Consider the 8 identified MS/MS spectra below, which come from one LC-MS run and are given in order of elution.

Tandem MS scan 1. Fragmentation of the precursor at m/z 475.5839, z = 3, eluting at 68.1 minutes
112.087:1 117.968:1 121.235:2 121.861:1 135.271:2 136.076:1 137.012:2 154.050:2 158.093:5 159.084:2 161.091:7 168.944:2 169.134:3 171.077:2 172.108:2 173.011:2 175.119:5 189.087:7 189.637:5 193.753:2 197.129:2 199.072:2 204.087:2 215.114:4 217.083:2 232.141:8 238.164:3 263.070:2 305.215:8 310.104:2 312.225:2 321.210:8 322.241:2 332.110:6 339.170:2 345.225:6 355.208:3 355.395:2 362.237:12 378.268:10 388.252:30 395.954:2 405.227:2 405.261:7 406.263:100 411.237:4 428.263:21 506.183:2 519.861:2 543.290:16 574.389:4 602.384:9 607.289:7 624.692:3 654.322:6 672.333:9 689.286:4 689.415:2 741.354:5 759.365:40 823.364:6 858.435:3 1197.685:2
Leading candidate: (tmtpro)-TPVSEDM(ox)LGR
Match confidence: 99%
Mods: a TMTpro tag on the N-terminus and oxidation on M7; Matched intensity: 62%; Neutral mass: 1423.730 Da
Annotation:
ion	m/z
y1	175.119
y2	232.141
y3	345.225
y5	607.289
y7	823.364
b1	406.263
b3	602.384
b4	689.415
y1-NH3	158.093
y2-NH3	215.114
y4-CH4SO	428.263
y5-CH4SO	543.290
y6-CH4SO	672.333
y7-CH4SO	759.365
y8-CH4SO	858.435
a1	378.268
a3	574.389
int SED	332.110
imm(R-NH3)	112.087
whole tag	305.215

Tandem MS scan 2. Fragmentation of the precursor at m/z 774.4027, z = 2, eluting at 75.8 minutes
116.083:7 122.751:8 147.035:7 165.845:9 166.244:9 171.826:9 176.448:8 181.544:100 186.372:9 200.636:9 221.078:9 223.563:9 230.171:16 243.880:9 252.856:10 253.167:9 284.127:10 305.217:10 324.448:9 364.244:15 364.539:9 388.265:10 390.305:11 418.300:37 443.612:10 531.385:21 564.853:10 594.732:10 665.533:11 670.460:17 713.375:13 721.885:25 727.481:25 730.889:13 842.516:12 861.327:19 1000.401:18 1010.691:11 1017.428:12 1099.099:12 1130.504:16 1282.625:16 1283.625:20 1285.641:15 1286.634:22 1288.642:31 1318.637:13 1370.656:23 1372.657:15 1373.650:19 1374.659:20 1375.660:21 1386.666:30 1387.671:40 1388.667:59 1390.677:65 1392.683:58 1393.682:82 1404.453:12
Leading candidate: (tmtpro)-LIRGPGENGEDS
Match confidence: 90%
Mods: a TMTpro tag on the N-terminus; Matched intensity: 20%; Neutral mass: 1546.791 Da
Annotation:
ion	m/z
y2	221.078
y9	861.327
y10	1017.428
y11	1130.504
b1	418.300
b2	531.385
b11++	721.885
y10-NH3	1000.401
b3-NH3	670.460
b4-NH3	727.481
b11-NH3++	713.375
a1	390.305
whole tag	305.217

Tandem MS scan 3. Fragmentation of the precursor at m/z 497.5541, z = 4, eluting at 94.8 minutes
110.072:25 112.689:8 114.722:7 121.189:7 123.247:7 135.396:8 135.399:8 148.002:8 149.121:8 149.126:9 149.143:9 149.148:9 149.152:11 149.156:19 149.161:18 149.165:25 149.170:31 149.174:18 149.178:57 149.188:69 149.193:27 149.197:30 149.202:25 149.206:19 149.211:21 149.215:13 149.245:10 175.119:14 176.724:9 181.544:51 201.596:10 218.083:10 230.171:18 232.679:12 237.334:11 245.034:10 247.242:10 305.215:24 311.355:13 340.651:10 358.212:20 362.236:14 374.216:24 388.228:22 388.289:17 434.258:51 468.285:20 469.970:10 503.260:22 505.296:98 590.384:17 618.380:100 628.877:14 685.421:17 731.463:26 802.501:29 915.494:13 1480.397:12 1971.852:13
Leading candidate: (tmtpro)-EAILAIHK(tmtpro)EAQR
Match confidence: 99%
Mods: a TMTpro tag on the N-terminus and a TMTpro tag on K8; Matched intensity: 40%; Neutral mass: 1986.187 Da
Annotation:
ion	m/z
y1	175.119
y3	374.216
y4	503.260
y5++	468.285
y6+++	358.212
y8++	628.877
y9++	685.421
b1	434.258
b2	505.296
b3	618.380
b4	731.463
b5	802.501
a3	590.384
imm(H)	110.072
whole tag	305.215

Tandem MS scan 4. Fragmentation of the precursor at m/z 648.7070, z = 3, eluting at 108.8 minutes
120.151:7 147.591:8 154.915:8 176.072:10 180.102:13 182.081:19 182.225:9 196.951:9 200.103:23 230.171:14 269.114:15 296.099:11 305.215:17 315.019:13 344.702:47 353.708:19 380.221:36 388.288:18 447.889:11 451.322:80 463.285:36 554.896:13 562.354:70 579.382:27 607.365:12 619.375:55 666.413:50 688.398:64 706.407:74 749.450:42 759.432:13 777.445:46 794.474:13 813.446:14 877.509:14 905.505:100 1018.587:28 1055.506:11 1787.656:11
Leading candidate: (tmtpro)-SAVGSAQLLM(ox)SQK(tmtpro)
Match confidence: 99%
Mods: a TMTpro tag on the N-terminus, oxidation on M10 and a TMTpro tag on K13; Matched intensity: 70%; Neutral mass: 1943.099 Da
Annotation:
ion	m/z
y1	451.322
y2	579.382
y3	666.413
y4	813.446
b2	463.285
b3	562.354
b4	619.375
b5	706.407
b6	777.445
b7	905.505
b8	1018.587
b5-H2O	688.398
b6-H2O	759.432
a6	749.450
a7	877.509
int AQ	200.103
whole tag	305.215

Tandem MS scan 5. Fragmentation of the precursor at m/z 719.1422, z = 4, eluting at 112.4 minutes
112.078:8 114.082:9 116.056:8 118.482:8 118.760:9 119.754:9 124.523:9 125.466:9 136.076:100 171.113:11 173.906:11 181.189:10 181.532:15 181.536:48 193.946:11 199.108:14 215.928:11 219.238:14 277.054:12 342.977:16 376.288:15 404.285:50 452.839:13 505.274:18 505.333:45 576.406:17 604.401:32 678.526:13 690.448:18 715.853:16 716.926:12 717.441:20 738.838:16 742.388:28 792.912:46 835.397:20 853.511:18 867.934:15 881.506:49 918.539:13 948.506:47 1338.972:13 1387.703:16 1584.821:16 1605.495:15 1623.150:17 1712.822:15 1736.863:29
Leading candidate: (tmtpro)-VTVNYPPTITESK(tmtpro)SNEATTGR
Match confidence: 90%
Mods: a TMTpro tag on the N-terminus and a TMTpro tag on K13; Matched intensity: 53%; Neutral mass: 2872.540 Da
Annotation:
ion	m/z
y5	505.274
y8	835.397
y11++	742.388
y12	1584.821
y12++	792.912
y15++	948.506
b1	404.285
b2	505.333
b3	604.401
b5	881.506
a1	376.288
a3	576.406
a5	853.511
int PT-CO	171.113
int PT	199.108
imm(Y)	136.076

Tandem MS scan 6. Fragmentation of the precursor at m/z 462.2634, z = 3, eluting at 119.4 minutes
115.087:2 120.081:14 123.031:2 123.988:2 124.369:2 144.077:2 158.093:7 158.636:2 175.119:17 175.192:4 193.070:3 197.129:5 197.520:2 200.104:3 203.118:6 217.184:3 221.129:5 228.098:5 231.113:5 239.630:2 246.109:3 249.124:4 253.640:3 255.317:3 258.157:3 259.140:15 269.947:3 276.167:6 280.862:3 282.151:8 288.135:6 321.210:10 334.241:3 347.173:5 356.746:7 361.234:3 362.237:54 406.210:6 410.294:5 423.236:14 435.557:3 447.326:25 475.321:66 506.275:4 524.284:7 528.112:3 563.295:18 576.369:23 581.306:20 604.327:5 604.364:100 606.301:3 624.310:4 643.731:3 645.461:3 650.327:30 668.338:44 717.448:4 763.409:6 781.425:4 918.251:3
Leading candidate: (tmtpro)-GLEISGTFTR
Match confidence: 99%
Mods: a TMTpro tag on the N-terminus; Matched intensity: 83%; Neutral mass: 1383.768 Da
Annotation:
ion	m/z
y1	175.119
y2	276.167
y3	423.236
y4	524.284
y5	581.306
y6	668.338
y7	781.425
b1	362.237
b2	475.321
b3	604.364
b4	717.448
y1-NH3	158.093
y2-H2O	258.157
y2-NH3	259.140
y3-NH3	406.210
y3-H2O++	203.118
y4-H2O	506.275
y4-H2O++	253.640
y5-H2O	563.295
y5-H2O++	282.151
y6-H2O	650.327
y7-H2O	763.409
a1	334.241
a2	447.326
a3	576.369
int TF-CO	221.129
int SGT-H2O	228.098
int TF-H2O	231.113
int SGT	246.109
int TF	249.124
imm(F)	120.081

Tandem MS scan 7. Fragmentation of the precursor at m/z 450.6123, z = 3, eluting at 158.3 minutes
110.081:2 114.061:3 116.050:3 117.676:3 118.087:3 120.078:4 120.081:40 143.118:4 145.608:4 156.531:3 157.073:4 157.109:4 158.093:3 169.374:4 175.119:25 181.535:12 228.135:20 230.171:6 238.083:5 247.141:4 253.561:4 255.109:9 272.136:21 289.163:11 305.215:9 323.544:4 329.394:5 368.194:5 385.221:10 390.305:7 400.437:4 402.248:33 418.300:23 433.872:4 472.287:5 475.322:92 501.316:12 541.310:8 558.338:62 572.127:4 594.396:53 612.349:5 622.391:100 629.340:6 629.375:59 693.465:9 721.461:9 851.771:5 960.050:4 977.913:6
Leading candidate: (tmtpro)-LGFVAGVINR
Match confidence: 99%
Mods: a TMTpro tag on the N-terminus; Matched intensity: 83%; Neutral mass: 1348.815 Da
Annotation:
ion	m/z
y1	175.119
y2	289.163
y3	402.248
y4	501.316
y5	558.338
y6	629.375
b1	418.300
b2	475.322
b3	622.391
b4	721.461
y1-H2O	157.109
y1-NH3	158.093
y2-NH3	272.136
y3-NH3	385.221
y5-NH3	541.310
y6-NH3	612.349
a1	390.305
a3	594.396
a4	693.465
int IN	228.135
imm(F)	120.081
whole tag	305.215

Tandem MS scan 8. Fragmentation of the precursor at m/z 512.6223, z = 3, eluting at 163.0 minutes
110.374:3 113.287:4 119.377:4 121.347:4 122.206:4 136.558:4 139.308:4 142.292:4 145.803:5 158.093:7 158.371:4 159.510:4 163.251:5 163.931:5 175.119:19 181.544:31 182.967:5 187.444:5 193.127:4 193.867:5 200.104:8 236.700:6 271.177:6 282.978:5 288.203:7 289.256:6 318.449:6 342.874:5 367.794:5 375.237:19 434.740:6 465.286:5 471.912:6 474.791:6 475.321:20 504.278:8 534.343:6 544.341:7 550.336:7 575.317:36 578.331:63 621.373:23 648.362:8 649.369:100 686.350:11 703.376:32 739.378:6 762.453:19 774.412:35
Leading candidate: (tmtpro)-GLCAIAQAESLR
Match confidence: 99%
Mods: a TMTpro tag on the N-terminus; Matched intensity: 69%; Neutral mass: 1534.845 Da
Annotation:
ion	m/z
y1	175.119
y2	288.203
y3	375.237
y4	504.278
y5	575.317
y6	703.376
y7	774.412
b2	475.321
b3	578.331
b4	649.369
b5	762.453
y1-NH3	158.093
y2-NH3	271.177
y6-NH3	686.350
a3	550.336
a4	621.373
int AQ	200.104

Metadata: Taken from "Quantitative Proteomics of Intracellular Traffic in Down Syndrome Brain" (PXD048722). The sample material stems from Mus musculus. The study asks whether chronic fluoxetine treatment in young adulthood changes the synaptic proteome of the cerebral cortex in the Ts65Dn Down syndrome mouse model compared with euploid littermates. Male trisomic and euploid mice received fluoxetine or water from 28 to 88 days of age (4 per group), and synaptic fractions were compared by multiplexed quantitative proteomics. Experimental condition: strain: Ts65Dn x B6C3F1 offspring; material: cerebral cortex synaptic fraction; extract: Triton-insoluble synaptic fraction. The enzyme used for digestion was trypsin. Note that the instrument was Orbitrap Fusion.